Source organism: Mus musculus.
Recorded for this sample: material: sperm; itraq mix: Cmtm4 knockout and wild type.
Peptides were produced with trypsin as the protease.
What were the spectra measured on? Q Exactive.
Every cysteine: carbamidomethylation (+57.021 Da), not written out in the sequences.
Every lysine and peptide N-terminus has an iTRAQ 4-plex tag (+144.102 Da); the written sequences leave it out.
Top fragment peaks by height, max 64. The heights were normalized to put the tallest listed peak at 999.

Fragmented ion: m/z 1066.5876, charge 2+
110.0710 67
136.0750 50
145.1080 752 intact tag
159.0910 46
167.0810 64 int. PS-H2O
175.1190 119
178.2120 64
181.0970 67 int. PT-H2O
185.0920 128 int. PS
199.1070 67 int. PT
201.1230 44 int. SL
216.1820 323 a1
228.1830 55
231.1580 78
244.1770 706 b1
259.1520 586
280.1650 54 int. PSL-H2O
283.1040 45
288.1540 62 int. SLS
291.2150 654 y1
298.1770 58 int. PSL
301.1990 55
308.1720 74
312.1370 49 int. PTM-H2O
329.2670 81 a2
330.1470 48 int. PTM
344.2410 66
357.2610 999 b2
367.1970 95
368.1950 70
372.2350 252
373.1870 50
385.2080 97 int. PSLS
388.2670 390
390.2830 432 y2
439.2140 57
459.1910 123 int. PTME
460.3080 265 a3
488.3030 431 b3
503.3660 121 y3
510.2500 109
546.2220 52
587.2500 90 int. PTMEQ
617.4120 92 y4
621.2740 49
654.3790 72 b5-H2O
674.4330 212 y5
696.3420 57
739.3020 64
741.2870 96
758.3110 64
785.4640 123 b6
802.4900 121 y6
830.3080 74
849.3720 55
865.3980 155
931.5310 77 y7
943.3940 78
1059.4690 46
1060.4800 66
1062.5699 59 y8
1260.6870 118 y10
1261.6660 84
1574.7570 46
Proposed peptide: VLMPSLSPTMEQGNIVK [confident, 99%]
Calculated mass: 2131.1625 Da
Matched intensity: 67%
Cleavages seen: 13 of 16
Species: Mus musculus
Residues the ladder does not order: P4-L6, P8-T9